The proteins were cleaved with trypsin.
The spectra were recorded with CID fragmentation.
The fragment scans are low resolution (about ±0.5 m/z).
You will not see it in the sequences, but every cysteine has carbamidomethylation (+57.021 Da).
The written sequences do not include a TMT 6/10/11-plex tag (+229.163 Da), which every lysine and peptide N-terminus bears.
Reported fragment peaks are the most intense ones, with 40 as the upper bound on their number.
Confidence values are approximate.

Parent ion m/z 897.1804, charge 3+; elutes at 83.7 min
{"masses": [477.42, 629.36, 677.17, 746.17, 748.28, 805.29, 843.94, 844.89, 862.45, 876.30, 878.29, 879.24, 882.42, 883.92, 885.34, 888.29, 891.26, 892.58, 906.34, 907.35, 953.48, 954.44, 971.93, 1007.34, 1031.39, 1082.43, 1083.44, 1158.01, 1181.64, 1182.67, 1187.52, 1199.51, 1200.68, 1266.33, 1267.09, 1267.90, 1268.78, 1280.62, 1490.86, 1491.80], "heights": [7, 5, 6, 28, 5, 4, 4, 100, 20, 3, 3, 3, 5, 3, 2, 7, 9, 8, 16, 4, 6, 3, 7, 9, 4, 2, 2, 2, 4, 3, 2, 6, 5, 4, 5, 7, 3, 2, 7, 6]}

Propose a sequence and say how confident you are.
SSSGEAGTPPVPIVVEPARPGVK
Chance of being right: 99%
Also possible: none

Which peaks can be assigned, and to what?
y7(2+) at 477.42 | y4 at 629.36 | b5 at 677.17 | y12(2+) at 746.17 | b6 at 748.28 | b7 at 805.29 | y14(2+) at 843.94 | b8-H2O at 888.29 | precursor-H2O(3+) at 891.26 | y15(2+) at 892.58 | b8 at 906.34 | b8+i at 907.35 | y18(2+) at 1007.34 | y9 at 1181.64 | y9+i at 1182.67 | b11 at 1199.51 | b11+i at 1200.68 | y10 at 1280.62 | y12 at 1490.86 | y12+i at 1491.80

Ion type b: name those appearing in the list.
b5, b6, b7, b8 and b11.

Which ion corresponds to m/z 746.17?
m/z 746.17, ion y12(2+), the last 12 residues (PIVVEPARPGVK), charge 2+.

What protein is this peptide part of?
Microtubule-associated serine/threonine-protein kinase 1 (Mast1, Q9R1L5), residues 1425 to 1447.

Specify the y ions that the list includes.
y4, y7, y9, y10, y12, y14, y15 and y18.